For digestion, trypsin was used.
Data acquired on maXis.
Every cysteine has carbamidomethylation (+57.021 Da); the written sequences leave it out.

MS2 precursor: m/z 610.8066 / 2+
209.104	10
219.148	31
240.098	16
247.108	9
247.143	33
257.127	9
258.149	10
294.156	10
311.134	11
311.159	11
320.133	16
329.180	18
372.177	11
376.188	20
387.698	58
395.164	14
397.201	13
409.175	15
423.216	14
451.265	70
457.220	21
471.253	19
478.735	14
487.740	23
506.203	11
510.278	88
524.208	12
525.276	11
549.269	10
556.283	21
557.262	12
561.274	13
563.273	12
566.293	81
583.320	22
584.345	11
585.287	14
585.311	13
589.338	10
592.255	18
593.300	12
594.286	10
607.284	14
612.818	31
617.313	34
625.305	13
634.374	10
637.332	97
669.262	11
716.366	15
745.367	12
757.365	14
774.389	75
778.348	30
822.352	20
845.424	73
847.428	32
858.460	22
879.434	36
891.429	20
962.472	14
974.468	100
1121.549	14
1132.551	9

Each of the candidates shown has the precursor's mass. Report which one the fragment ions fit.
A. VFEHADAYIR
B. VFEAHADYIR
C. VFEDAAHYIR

Answer: B, VFEAHADYIR. How many b and y ions does each candidate match? 10 for A, 13 for B and 9 for C.

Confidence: high, 99%
Marked peaks: 451.265 [y3]; 566.293 [y4]; 637.332 [y5]; 774.389 [y6]; 387.698 [y6²⁺]; 845.424 [y7]; 423.216 [y7²⁺]; 974.468 [y8]; 487.740 [y8²⁺]; 1121.549 [y9]; 561.274 [y9²⁺]; 247.143 [b2]; 376.188 [b3]; 549.269 [y4-NH3]; 757.365 [y6-NH3]; 478.735 [y8-H2O²⁺]; 219.148 [a2]; 209.104 [internal-AH]; 395.164 [internal-AHAD]